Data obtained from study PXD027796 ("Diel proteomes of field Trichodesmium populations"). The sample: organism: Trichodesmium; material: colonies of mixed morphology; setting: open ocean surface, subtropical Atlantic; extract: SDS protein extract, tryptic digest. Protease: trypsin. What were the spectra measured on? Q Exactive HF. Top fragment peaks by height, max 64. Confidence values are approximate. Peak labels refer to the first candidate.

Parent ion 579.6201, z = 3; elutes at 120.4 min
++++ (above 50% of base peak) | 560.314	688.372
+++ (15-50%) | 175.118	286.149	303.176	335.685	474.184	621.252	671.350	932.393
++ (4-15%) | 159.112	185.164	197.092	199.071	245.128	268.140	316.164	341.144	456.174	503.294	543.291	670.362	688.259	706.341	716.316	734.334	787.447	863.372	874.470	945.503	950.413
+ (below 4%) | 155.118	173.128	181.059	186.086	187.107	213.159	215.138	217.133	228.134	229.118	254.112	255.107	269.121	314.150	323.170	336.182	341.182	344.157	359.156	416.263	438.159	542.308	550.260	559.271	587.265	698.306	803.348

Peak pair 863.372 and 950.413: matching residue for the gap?
The observed gap, 87.041, agrees with the residue mass of serine (S), 87.032.

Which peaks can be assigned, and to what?
159.112 is internal SV-CO; 175.118 is y1; 186.086 is internal QG; 187.107 is internal SV; 217.133 is a2; 228.134 is internal VQ; 229.118 is internal DL; 245.128 is b2; 286.149 is y2-NH3; 303.176 is y2; 314.150 is b3-H2O; 335.685 is y6-H2O++; 336.182 is y6-NH3++; 359.156 is internal PSSS; 416.263 is y3; 474.184 is internal PSSSD; 503.294 is y4; 542.308 is y5-H2O; 543.291 is y5-NH3; 560.314 is y5; 587.265 is internal PSSSDL; 621.252 is b6; 670.362 is y6-H2O; 671.350 is y6-NH3; 688.372 is y6; 706.341 is a7; 716.316 is b7-H2O; 734.334 is b7; 787.447 is y7; 863.372 is b8; 874.470 is y8; 932.393 is b9-H2O; 950.413 is b9

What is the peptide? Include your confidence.
1. FPSSSDLESVQGSIQR (near certain)